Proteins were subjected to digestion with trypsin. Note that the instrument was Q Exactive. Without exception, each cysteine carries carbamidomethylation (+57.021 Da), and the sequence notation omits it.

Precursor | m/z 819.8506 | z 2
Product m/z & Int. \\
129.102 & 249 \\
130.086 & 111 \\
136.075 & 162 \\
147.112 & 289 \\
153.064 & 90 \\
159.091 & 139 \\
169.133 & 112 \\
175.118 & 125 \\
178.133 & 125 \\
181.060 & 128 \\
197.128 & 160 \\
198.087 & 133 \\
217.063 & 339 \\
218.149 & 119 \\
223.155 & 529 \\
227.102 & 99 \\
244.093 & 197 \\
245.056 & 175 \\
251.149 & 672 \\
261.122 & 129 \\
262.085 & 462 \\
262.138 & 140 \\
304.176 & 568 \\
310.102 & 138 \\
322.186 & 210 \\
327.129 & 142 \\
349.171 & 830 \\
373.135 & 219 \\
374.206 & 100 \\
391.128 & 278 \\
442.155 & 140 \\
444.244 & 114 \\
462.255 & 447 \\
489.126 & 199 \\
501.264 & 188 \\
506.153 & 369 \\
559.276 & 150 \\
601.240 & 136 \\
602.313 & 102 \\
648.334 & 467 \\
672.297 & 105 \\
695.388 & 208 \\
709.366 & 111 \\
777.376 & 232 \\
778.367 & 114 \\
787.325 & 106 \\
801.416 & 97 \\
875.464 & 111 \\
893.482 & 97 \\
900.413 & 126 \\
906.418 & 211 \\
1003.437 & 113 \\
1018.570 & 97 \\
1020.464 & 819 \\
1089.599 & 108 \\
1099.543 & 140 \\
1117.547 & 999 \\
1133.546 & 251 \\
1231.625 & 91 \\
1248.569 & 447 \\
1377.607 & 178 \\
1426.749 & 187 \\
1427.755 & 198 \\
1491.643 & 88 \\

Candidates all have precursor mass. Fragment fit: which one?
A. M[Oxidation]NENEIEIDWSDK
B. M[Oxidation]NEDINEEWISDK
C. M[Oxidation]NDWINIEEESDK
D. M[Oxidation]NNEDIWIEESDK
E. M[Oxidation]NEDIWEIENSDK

Answer: B
The counts of b and y ions that match are 8 for A, 15 for B, 6 for C, 7 for D and 11 for E.

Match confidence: secure, 99%
Identified fragments:
147.112,y1
262.138,y2
349.171,y3
462.255,y4
648.334,y5
777.376,y6
906.418,y7
1020.464,y8
1133.546,y9
1248.569,y10
1377.607,y11
1491.643,y12
262.085,b2
391.128,b3
506.153,b4
129.102,y1-H2O
130.086,y1-NH3
444.244,y4-H2O
1003.437,y8-NH3
198.087,b2-CH4SO
245.056,b2-NH3
327.129,b3-CH4SO
442.155,b4-CH4SO
489.126,b4-NH3
244.093,int(NE)
373.135,int(NEE)
159.091,W immonium